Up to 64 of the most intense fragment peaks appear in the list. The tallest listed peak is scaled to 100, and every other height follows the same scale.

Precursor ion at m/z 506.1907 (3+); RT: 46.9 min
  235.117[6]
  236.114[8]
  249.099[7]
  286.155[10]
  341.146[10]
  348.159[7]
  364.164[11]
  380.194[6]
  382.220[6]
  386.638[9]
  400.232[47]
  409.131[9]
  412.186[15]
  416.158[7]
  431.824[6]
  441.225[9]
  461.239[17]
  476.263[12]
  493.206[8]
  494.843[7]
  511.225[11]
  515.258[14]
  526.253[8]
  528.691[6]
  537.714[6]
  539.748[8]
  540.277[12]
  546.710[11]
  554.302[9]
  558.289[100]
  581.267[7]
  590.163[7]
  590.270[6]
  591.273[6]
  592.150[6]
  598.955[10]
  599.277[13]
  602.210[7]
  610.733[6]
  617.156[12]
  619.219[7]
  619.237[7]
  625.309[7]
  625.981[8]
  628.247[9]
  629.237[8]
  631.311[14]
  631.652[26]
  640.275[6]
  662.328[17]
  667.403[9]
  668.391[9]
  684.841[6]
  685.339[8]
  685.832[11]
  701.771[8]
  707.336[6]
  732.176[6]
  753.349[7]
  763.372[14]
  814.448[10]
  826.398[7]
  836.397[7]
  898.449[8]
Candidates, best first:
- DFYHDLDPNEAK, carrying an iron(III) ion in place of three protons (+52.911 Da) at an undetermined site	40%
Precursor neutral mass: 1515.550 Da
Annotation: y4+ at 461.24 | y5-H2O+ at 540.28 | y5+ at 558.29 | y10-NH3++ at 619.22

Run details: Origin (species): Homo sapiens. Conditions of this sample: material: cerebral cortex; clinical group: chronic traumatic encephalopathy; extract: sarkosyl-insoluble fraction. The proteins had been digested by trypsin. The instrument used was timsTOF Pro.